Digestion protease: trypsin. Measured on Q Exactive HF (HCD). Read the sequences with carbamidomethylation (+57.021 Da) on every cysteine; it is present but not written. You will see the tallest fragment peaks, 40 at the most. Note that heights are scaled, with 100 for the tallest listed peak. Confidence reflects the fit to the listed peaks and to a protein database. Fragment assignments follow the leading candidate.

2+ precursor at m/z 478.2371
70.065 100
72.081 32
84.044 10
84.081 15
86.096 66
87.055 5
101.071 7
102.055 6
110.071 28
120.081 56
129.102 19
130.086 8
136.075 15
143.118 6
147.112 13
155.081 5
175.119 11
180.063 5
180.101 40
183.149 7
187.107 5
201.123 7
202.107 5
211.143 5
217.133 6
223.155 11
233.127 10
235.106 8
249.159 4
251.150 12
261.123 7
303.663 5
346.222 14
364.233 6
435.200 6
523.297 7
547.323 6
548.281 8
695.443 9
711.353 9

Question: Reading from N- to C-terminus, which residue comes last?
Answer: Lysine, symbol K.

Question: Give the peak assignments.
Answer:
ion	m/z
Imm-P	70.065
Imm-L/I	86.096
Imm-F	120.081
y1-H2O	129.102
Imm-Y	136.075
Imm-K-NH3	84.081
y1	147.112
Imm-Q-NH3	84.044
internal PY-CO	233.127
y5	711.353
y4	548.281
y1-NH3	130.086
internal PY	261.123
Imm-Q	101.071
a2	217.133
y3	435.200

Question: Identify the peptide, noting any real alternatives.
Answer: FPYLCQK (98%)

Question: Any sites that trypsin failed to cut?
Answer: Missed cleavages: none.

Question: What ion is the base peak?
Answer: The peak at m/z 70.065 comes from Imm-P, that is, the immonium ion of proline.